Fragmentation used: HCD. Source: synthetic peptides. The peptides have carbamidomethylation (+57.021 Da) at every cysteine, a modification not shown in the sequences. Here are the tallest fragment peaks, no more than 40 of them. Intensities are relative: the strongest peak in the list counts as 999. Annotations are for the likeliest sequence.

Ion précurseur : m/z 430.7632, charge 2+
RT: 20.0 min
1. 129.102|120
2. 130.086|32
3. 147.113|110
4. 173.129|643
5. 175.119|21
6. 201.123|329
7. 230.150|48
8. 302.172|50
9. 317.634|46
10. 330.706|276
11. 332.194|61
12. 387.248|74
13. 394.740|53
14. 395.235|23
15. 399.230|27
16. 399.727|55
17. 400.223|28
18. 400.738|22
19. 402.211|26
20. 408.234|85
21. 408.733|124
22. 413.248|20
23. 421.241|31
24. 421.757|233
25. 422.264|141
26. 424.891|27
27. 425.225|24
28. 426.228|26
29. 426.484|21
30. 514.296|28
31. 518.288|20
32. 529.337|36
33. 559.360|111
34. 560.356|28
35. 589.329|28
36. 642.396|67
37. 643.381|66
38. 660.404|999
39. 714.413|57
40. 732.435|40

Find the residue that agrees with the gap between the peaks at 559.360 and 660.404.
The gap is 101.044, which matches threonine (T), residue mass 101.048.

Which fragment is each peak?
147.113 = y_1 +K, 332.194 = y_3 +GQ, 559.360 = y_5 +KV, 660.404 = y_6 +T, 330.706 = y_6++, 387.248 = y_7++ +I, 201.123 = b_2 +SI, 302.172 = b_3 +T, 529.337 = b_5 +KV, 714.413 = b_7 +GQ, 129.102 = y_1-H2O, 130.086 = y_1-NH3, 413.248 = y_4-H2O, 642.396 = y_6-H2O, 643.381 = y_6-NH3, 173.129 = a_2, 421.757 = precursor-H2O++, 230.150 = internal TK

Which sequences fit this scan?
SITKVGQK
Confidence in the match: 98%

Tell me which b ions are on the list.
b2, b3, b5 and b7.

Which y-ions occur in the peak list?
y1, y3, y5, y6 and y7.

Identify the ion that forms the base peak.
The identity of the m/z 660.404 peak is y_6: the last 6 residues (TKVGQK), charge 1+.

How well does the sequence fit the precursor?
Theory gives m/z 430.7636; the error is then -1.0 ppm.